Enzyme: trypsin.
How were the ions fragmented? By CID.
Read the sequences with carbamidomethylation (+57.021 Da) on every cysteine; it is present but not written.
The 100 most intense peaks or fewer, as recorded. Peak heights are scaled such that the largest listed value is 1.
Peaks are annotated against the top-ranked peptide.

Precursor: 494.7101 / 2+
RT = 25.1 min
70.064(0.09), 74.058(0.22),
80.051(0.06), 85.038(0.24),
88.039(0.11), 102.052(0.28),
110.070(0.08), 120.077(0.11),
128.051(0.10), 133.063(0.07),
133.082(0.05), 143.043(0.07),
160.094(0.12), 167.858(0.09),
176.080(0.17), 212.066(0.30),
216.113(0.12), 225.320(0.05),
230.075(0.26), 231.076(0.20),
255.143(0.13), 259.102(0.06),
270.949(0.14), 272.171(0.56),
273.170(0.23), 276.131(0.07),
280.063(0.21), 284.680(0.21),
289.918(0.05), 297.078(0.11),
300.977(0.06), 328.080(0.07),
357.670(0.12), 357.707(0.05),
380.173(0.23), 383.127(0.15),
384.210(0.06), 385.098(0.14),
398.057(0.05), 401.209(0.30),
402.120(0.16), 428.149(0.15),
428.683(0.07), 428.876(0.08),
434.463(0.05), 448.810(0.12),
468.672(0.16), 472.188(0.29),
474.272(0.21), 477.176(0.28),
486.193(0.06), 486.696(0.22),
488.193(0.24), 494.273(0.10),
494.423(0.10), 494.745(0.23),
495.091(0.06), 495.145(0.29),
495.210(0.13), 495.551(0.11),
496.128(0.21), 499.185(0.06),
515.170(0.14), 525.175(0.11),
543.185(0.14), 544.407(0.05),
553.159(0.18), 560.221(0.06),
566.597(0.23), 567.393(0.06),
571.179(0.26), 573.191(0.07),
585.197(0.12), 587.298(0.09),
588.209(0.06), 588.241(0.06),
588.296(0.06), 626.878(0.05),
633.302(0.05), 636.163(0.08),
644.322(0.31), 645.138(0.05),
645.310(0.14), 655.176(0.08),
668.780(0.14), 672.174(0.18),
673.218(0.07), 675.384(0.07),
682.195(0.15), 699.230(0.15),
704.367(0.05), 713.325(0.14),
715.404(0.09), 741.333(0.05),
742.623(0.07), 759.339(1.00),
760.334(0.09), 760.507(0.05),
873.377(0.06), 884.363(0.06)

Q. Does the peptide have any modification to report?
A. Yes, the peptide bears deamidation on N3.

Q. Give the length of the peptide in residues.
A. 8 residues in total.

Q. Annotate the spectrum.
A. 272.171 y2 +PR | 401.209 y3 +E | 587.298 y4 +W | 644.322 y5 +G | 759.339 y6 +N(deam) | 380.173 y6++ | 873.377 y7 +N | 230.075 b2 +DN | 402.120 b4 +N(deam)G | 588.209 b5 +W | 255.143 y2-NH3 | 741.333 y6-H2O | 428.683 y7-NH3++ | 212.066 b2-H2O | 328.080 b3-NH3 | 385.098 b4-NH3 | 571.179 b5-NH3 | 699.230 b6-H2O | 88.039 a1 | 486.193 parent-NH3++ | 70.064 Imm-P | 588.296 y4 13C

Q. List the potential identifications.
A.
* DNN(deam)GWEPR (firm)

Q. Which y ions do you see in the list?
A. y2, y3, y4, y5, y6 and y7.

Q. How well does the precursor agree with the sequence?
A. The calculated m/z comes out at 494.7096, for an error of +1.0 ppm.